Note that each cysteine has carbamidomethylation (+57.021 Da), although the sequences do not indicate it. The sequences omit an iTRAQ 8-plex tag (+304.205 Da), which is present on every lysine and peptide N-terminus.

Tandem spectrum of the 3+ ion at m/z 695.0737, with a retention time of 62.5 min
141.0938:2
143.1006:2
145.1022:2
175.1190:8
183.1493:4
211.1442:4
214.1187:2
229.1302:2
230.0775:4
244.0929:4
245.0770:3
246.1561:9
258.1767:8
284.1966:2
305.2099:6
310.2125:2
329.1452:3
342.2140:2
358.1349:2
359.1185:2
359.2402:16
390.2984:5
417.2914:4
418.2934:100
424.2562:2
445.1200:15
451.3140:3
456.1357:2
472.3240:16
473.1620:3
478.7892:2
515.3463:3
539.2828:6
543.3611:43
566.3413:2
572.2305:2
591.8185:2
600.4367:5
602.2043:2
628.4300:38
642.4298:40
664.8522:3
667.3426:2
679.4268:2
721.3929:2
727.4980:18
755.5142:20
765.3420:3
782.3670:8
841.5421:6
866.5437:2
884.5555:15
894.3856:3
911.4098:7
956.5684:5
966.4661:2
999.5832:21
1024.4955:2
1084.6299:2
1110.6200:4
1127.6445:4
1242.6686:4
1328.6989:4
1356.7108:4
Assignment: LPIVNDQDELVAIIAR - secure
PTMs: only the fixed ones
Formula: C86[13C]7H159N24[15N]O28
Calculated mass: 2082.1992 Da
Intensity explained: 85%
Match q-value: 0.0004
Protein match: Inosine-5'-monophosphate dehydrogenase 1 (Impdh1, D3ZLZ7)
Protein positions: 209-224
Peaks accounted for:
y1: 175.1190
y2: 246.1561
y3: 359.2402
y4: 472.3240
y5: 543.3611
y6: 642.4298
y7: 755.5142
y8: 884.5555
y9: 999.5832
y10: 1127.6445
y11: 1242.6686
y12: 1356.7108
b1: 418.2934
b2: 515.3463
b3: 628.4300
b4: 727.4980
b5: 841.5421
b6: 956.5684
b7: 1084.6299
b9: 1328.6989
y2-NH3: 229.1302
y3-NH3: 342.2140
y8-H2O: 866.5437
y10-NH3: 1110.6200
a1: 390.2984
a3: 600.4367
int(PI-CO): 183.1493
int(PI): 211.1442
int(VN): 214.1187
int(ND): 230.0775
int(DQ): 244.0929
int(DE): 245.0770
int(LVA): 284.1966
int(PIV): 310.2125
int(VND): 329.1452
int(NDQ): 358.1349
int(DQD): 359.1185
int(PIVN): 424.2562
int(NDQD): 473.1620
int(PIVND): 539.2828
int(PIVNDQ): 667.3426
whole tag: 305.2099

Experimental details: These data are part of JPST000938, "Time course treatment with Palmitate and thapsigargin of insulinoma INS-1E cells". organism=Rattus rattus. The sample: material: INS-1E insulinoma cells; strain: INS-1E. Protease used: trypsin. Peptides were fragmented with HCD and the spectra were recorded on LTQ Orbitrap Velos.